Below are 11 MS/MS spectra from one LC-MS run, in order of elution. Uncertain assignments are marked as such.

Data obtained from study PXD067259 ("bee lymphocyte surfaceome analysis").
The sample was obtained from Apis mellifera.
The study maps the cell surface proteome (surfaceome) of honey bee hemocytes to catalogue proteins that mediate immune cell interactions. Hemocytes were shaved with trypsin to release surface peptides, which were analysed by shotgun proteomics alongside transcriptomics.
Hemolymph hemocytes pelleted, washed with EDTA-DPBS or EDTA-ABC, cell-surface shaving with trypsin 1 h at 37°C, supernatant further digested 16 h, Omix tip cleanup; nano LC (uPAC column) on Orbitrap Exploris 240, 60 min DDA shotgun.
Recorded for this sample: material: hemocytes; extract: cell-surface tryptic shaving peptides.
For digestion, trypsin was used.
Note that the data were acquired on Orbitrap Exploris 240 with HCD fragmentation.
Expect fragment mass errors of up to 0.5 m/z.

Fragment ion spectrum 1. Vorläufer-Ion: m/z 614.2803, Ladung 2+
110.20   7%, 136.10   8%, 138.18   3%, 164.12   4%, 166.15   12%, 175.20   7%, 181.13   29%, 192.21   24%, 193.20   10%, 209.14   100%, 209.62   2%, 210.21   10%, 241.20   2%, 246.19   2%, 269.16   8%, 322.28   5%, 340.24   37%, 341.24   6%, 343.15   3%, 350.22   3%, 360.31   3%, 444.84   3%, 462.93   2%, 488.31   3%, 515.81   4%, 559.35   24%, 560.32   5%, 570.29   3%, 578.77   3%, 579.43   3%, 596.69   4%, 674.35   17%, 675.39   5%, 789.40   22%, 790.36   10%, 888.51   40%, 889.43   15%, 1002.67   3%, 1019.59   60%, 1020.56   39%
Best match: AHMVDDAQNAR
Probability correct: 0.99
Modifications: none
Calculated monoisotopic mass: 1226.5462 Da
Intensity explained: 80%
Backbone bonds with an ion: 10 of 10
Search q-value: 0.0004
Source protein: Heterogeneous nuclear ribonucleoprotein A1, A2/B1 homolog isoform X1 (552027, A0A7M7GPH2)
Residues: 68-78
Residues the ladder does not order: none
Assigned peaks:
y1: 175.20
y2: 246.19
y3: 360.31
y4: 488.31
y5: 559.35
y6: 674.35
y7: 789.40
y8: 888.51
y8++: 444.84
y9: 1019.59
y10++: 578.77
b2: 209.14
b3: 340.24
y3-NH3: 343.15
b3-H2O: 322.28
a2: 181.13
H immonium: 110.20
y5 iso1: 560.32
y6 iso1: 675.39
y7 iso1: 790.36
y8 iso1: 889.43
y9 iso1: 1020.56

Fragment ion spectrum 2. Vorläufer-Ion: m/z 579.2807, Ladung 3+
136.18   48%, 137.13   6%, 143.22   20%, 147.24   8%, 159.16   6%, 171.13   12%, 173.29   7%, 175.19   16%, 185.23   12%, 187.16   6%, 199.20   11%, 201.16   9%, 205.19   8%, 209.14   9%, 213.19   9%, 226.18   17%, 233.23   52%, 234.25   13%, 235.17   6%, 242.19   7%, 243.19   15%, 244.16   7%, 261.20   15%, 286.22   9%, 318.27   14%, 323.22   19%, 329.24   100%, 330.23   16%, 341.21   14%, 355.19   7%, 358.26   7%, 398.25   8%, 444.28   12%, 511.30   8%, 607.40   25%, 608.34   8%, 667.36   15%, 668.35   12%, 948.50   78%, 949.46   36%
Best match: IFGIDNKPEDYN[Deamidated]GPR
Probability correct: 0.95
Modifications: deamidation on N12
Calculated monoisotopic mass: 1734.8213 Da
Intensity explained: 59%
Backbone bonds with an ion: 7 of 14
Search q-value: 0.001
Source protein: protein disulfide-isomerase (412526, A0A7M7R900)
Residues: 99-113
Residues the ladder does not order: I1-F2, I4-K7, P8-D10, G13-P14
Assigned peaks:
y1: 175.19
y3: 329.24
y4: 444.28
y5: 607.40
y8: 948.50
b2: 261.20
b3: 318.27
b2-H2O: 243.19
a2: 233.23
Y immonium: 136.18
y5 iso1: 608.34
y8 iso1: 949.46

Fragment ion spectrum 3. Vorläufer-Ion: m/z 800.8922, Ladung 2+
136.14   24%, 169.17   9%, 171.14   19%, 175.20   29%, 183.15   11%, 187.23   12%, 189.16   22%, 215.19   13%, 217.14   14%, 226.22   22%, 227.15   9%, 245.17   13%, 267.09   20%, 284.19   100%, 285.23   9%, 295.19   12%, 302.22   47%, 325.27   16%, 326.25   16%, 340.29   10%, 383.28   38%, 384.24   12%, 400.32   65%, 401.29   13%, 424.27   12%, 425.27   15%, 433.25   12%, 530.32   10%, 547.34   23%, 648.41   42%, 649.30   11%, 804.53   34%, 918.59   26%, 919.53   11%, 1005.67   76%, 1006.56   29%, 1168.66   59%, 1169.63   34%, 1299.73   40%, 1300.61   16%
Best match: STIMYSNGVTFPQR
Probability correct: 0.99
Modifications: none
Calculated monoisotopic mass: 1599.7715 Da
Intensity explained: 79%
Backbone bonds with an ion: 10 of 13
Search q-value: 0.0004
Source protein: Hexamerin 70c (Hex70c, A0A8U1C2Y4)
Residues: 299-312
Residues the ladder does not order: S1-T2, G8-V9, P12-Q13
Assigned peaks:
y1: 175.20
y3: 400.32
y4: 547.34
y5: 648.41
y7: 804.53
y8: 918.59
y9: 1005.67
y10: 1168.66
y11: 1299.73
b2: 189.16
b3: 302.22
b4: 433.25
y3-NH3: 383.28
y4-NH3: 530.32
b2-H2O: 171.14
b3-H2O: 284.19
Y immonium: 136.14
y3-NH3 iso1: 384.24
y3 iso1: 401.29
y5 iso1: 649.30
y8 iso1: 919.53
y9 iso1: 1006.56
y10 iso1: 1169.63
y11 iso1: 1300.61

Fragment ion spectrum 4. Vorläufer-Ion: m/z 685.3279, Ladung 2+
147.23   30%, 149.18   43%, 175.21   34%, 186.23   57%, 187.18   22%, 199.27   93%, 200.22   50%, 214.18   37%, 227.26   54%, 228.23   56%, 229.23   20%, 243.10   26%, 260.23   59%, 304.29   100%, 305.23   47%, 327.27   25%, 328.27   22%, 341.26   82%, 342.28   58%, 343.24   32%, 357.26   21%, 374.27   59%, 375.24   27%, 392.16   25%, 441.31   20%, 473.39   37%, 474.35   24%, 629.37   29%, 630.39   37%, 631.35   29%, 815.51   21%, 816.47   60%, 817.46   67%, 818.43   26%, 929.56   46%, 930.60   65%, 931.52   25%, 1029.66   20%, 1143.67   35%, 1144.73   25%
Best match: MQM[Oxidation]DEFVVNLK
Probability correct: 0.35
Next best: M[Oxidation]QMDEFVVNLK, 0.25
Assigned peaks (first sequence):
y1: 147.23
y2: 260.23
y3: 374.27
y4: 473.39
y3-NH3: 357.26
b2-NH3: 243.10

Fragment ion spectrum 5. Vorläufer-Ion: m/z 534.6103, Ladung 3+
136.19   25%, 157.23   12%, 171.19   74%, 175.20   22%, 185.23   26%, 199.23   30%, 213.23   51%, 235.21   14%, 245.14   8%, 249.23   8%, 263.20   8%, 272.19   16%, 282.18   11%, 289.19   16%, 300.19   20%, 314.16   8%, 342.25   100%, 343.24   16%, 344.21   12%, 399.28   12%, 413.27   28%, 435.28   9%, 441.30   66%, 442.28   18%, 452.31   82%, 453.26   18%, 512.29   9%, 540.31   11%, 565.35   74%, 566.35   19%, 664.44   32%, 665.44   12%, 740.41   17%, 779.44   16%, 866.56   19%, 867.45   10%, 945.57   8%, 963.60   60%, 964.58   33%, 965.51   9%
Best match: VVPDEVPSDVLYNR
Probability correct: 0.99
Modifications: none
Calculated monoisotopic mass: 1600.8097 Da
Intensity explained: 58%
Backbone bonds with an ion: 10 of 13
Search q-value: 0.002
Source protein: Hexamerin 70b (Hex70b, Q6J4Q1)
Residues: 565-578
Residues the ladder does not order: P3-E5
Assigned peaks:
y1: 175.20
y2: 289.19
y3: 452.31
y4: 565.35
y5: 664.44
y6: 779.44
y7: 866.56
y8: 963.60
b2: 199.23
b5: 540.31
y1-H2O: 157.23
y2-NH3: 272.19
y3-NH3: 435.28
y8-H2O: 945.57
a2: 171.19
a5: 512.29
Y immonium: 136.19
y3 iso1: 453.26
y4 iso1: 566.35
y5 iso1: 665.44
y7 iso1: 867.45
y8 iso1: 964.58

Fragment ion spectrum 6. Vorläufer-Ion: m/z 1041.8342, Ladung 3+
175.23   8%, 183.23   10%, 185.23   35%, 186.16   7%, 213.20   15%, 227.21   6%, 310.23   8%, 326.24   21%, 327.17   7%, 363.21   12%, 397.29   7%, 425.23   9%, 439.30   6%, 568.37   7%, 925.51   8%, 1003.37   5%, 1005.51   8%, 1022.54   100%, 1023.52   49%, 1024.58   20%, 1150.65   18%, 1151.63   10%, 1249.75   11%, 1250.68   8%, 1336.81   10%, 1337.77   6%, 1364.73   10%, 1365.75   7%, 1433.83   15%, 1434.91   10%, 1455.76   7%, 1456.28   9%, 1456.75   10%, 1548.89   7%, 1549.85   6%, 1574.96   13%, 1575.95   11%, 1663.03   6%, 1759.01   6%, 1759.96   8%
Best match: DPPEGDTIRPQNVEPIDVKPTMNSEGMR with an M+1 precursor
Probability correct: 0.90
Modifications: none
Calculated monoisotopic mass: 3121.4808 Da
Intensity explained: 70%
Backbone bonds with an ion: 12 of 27
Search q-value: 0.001
Source protein: Ras-related protein Rab-11A (551603, A0A7M7GQS0)
Residues: 183-210
Residues the ladder does not order: G5-E14, P15-I16, T21-E25, G26-M27
Assigned peaks:
y1: 175.23
y3: 363.21
y8: 925.51
y9: 1022.54
y10: 1150.65
y11: 1249.75
y12: 1364.73
y14: 1574.96
y26++: 1455.76
y27+++: 1003.37
b2: 213.20
b3: 310.23
b4: 439.30
b14: 1548.89
b16: 1759.01
y9-NH3: 1005.51
a2: 185.23
y9 iso1: 1023.52
y10 iso1: 1151.63
y11 iso1: 1250.68
y12 iso1: 1365.75
b14 iso1: 1549.85
y14 iso1: 1575.95
b16 iso1: 1759.96

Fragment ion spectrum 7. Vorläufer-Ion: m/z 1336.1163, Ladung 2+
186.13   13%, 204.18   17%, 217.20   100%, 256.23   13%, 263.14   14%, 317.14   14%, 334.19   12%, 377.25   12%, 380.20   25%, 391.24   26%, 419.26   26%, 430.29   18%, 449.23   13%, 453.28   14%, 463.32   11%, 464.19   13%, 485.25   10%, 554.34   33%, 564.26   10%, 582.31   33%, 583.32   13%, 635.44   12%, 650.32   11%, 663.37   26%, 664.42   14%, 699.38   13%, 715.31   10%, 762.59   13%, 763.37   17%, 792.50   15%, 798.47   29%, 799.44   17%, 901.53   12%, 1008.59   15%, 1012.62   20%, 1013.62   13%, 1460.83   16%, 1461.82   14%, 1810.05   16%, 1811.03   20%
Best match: LSNDM[Oxidation]GEVSYVSLDHPIPTGYYPT
Probability correct: 0.90
Modifications: oxidation on M5
Calculated monoisotopic mass: 2670.2159 Da
Intensity explained: 45%
Backbone bonds with an ion: 8 of 23
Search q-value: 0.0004
Source protein: Hexamerin 70b (Hex70b, Q6J4Q1)
Residues: 274-297
Residues the ladder does not order: L1-D4, M5-E7, S9-V11, S12-H15, P16-I17, P18-Y21, P23-T24
Assigned peaks:
y2: 217.20
y3: 380.20
y7: 798.47
y9: 1008.59
y13: 1460.83
y16: 1810.05
b4: 430.29
b7: 763.37
y5-H2O: 582.31
y5-H2O iso1: 583.32
y7 iso1: 799.44
y13 iso1: 1461.82
y16 iso1: 1811.03

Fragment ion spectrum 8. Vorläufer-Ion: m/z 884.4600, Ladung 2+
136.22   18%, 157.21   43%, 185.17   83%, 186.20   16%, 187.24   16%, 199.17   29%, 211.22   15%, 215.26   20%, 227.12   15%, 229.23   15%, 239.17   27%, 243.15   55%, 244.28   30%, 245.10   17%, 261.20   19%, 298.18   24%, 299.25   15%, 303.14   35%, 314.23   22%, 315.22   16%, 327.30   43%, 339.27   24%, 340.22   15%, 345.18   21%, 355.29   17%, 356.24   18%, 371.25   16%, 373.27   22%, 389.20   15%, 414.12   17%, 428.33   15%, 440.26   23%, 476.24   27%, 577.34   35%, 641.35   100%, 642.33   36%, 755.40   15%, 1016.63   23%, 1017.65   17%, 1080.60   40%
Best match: AIIEGGFPTQLPLQHM[Oxidation]
Probability correct: 0.70
Assigned peaks:
y2: 303.14
y5: 641.35
y9: 1080.60
b2: 185.17
b3: 298.18
y3-NH3: 414.12
a2: 157.21
y5 iso1: 642.33

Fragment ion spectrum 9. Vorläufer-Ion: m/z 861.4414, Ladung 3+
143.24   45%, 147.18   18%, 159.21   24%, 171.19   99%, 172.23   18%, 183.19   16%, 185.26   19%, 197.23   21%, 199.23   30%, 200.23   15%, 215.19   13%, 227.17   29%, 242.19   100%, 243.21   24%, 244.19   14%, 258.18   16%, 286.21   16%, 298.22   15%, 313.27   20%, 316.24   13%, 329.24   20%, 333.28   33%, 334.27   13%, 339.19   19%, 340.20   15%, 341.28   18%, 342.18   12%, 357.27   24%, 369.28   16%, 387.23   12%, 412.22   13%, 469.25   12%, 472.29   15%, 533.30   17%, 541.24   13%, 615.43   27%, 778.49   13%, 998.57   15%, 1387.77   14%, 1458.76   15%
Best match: VAAVN[Deamidated]GIADSLIATGHSDAATIAEWK
Probability correct: 0.60
Assigned peaks:
y1: 147.18
y2: 333.28
y4: 533.30
b2: 171.19
b3: 242.19
b4: 341.28
y2-NH3: 316.24
a2: 143.24
a4: 313.27
W immonium: 159.21

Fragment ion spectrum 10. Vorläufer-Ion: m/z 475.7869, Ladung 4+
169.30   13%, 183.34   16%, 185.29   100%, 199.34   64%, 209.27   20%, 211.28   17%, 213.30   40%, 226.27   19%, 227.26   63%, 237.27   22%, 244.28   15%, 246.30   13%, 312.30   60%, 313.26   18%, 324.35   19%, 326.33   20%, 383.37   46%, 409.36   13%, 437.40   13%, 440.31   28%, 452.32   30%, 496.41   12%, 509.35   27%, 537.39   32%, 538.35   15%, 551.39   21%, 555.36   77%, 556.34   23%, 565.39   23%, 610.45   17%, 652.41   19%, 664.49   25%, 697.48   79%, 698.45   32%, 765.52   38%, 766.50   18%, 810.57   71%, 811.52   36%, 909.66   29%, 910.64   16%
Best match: DKPVDPLLLVLSNIHVK
Probability correct: 0.99
Modifications: none
Calculated monoisotopic mass: 1899.1193 Da
Intensity explained: 49%
Backbone bonds with an ion: 12 of 16
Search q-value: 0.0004
Source protein: Hexamerin 70b (Hex70b, Q6J4Q1)
Residues: 651-667
Residues the ladder does not order: D1-K2, P3-V4, V16-K17
Assigned peaks:
y2: 246.30
y3: 383.37
y4: 496.41
y5: 610.45
y6: 697.48
y7: 810.57
y8: 909.66
b2: 244.28
b4: 440.31
b5: 555.36
b6: 652.41
b7: 765.52
y12-H2O++: 664.49
b2-H2O: 226.27
b5 iso1: 556.34
y6 iso1: 698.45
b7 iso1: 766.50
y7 iso1: 811.52
y8 iso1: 910.64

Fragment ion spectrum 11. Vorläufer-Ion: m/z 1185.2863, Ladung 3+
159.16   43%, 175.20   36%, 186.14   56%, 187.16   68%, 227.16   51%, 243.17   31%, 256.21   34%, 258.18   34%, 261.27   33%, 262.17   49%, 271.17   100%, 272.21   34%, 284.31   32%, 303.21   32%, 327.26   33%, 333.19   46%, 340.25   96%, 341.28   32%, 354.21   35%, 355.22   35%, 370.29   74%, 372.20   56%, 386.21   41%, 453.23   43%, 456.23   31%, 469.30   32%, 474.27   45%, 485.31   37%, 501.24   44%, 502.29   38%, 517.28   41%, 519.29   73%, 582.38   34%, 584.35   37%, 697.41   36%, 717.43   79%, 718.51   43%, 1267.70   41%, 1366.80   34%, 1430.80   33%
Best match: SVANFIDVNGVVIPELIENVVTNM[Oxidation]HDSLTIQR with an M+1 precursor
Probability correct: 0.85
Modifications: oxidation on M24
Calculated monoisotopic mass: 3551.8294 Da
Intensity explained: 36%
Backbone bonds with an ion: 10 of 31
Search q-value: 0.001
Source protein: Signal peptidase complex subunit 2 (410218, A0A7M7R4J4)
Residues: 158-189
Residues the ladder does not order: S1-V2, I6-V20, V21-M24, H25-D26, S27-L28, T29-I30
Assigned peaks:
y1: 175.20
y2: 303.21
y4: 517.28
y6: 717.43
y8++: 485.31
y12: 1430.80
b2: 187.16
b3: 258.18
b4: 372.20
b5: 519.29
b4-H2O: 354.21
b5-H2O: 501.24
a2: 159.16
y6 iso1: 718.51